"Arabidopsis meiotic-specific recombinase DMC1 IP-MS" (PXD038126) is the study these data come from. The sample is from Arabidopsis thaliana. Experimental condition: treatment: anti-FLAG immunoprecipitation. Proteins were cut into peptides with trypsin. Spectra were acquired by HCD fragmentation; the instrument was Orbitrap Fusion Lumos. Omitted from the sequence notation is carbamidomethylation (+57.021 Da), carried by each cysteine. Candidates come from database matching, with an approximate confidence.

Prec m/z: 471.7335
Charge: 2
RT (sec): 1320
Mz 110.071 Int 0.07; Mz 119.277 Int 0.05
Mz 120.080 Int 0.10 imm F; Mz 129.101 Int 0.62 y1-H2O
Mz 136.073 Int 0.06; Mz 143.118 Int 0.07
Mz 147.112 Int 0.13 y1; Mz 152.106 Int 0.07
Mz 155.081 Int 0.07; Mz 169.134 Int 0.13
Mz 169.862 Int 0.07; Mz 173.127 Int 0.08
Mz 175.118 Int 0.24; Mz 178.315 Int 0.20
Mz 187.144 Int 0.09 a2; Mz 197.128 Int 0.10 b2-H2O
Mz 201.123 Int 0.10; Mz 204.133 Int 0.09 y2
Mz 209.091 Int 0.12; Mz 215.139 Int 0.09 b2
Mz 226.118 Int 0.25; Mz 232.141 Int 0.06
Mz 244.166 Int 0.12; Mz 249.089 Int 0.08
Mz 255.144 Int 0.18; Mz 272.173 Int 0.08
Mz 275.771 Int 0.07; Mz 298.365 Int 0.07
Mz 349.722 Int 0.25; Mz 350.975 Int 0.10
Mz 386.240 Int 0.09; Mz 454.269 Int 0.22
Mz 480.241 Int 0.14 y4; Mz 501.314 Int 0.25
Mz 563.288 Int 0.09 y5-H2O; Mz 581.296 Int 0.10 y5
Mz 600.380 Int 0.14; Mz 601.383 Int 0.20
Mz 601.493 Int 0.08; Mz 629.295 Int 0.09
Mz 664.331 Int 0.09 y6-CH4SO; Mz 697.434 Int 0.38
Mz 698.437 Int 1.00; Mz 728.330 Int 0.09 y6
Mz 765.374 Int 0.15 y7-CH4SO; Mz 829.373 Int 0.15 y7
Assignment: LTM[Oxidation]TFEGK (prob. 0.99)
PTMs: oxidation on M3
Molecular formula: C41H67N9O14S
Share of listed intensity explained: 29%
Bond coverage: 6 of 7
From protein: Cytosolic isocitrate dehydrogenase [NADP] (CICDH, Q9SRZ6)
Residues: 154-161
Observed mass: 941.452 Da